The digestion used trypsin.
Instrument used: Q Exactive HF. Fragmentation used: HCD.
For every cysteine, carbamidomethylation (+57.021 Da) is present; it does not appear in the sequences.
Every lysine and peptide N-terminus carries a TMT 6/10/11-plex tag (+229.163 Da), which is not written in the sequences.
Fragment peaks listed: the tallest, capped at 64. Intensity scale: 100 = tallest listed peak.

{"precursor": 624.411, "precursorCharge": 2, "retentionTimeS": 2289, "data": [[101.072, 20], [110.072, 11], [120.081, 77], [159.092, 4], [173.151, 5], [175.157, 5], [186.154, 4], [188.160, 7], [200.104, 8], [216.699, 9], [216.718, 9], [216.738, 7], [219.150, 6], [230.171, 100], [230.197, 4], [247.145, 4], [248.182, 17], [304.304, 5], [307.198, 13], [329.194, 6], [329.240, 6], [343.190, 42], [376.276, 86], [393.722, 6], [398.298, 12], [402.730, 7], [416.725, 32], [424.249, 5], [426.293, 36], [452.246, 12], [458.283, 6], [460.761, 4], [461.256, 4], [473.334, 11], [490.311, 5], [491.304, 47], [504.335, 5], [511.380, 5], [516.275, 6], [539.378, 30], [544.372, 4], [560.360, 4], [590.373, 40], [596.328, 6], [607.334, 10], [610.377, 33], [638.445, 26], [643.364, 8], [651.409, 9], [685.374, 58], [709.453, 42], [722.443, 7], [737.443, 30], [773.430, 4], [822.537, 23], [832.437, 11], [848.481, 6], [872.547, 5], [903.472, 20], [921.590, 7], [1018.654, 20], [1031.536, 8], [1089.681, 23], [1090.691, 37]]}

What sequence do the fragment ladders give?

Since the precursor at m/z 624.411 has charge 2+, its neutral mass is 1246.807 Da.

y series, read from the C-terminus, starting from water plus a proton (19.018):
y1 376.276: +357.258 = K(+229.16)
y3 610.377: +234.101 = maybe A + Y, or F + S, or H + P; order not shown
y4 709.453: +99.076 = V
y5 822.537: +113.084 = L/I
y6 921.590: +99.053 = V
What is left from the last y ion to MH+: 326.22 = P with the terminal +229.16

The b-ion series, read from the N-terminus, with a start of 1.007 (one proton):
b2 426.293: +425.286 = maybe P + V, after taking off the terminal +229.16; order not shown
b3 539.378: +113.085 = L/I
b4 638.445: +99.067 = V
b6 872.547: +234.102 = maybe A + Y, or F + S, or H + P; order not shown
From the final b ion to the whole peptide (MH+ minus water): 357.26 = K(+229.16)

That gives PVLV[gap 234.102]K; these steps do not settle the rest. Each L may be isoleucine.

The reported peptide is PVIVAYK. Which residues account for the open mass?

AY accounts for the 234.102 gap (calc. 234.100).
Total: 1246.805 Da calculated, 1246.807 Da from the precursor.

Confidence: good, 95%
Annotation: cleaved tag (230.171), y1 (376.276), a2 (398.298), b2 (426.293), a3 (511.380), b3 (539.378), y3 (610.377), b4 (638.445), y4 (709.453), y5 (822.537), b6 (872.547), y6 (921.590)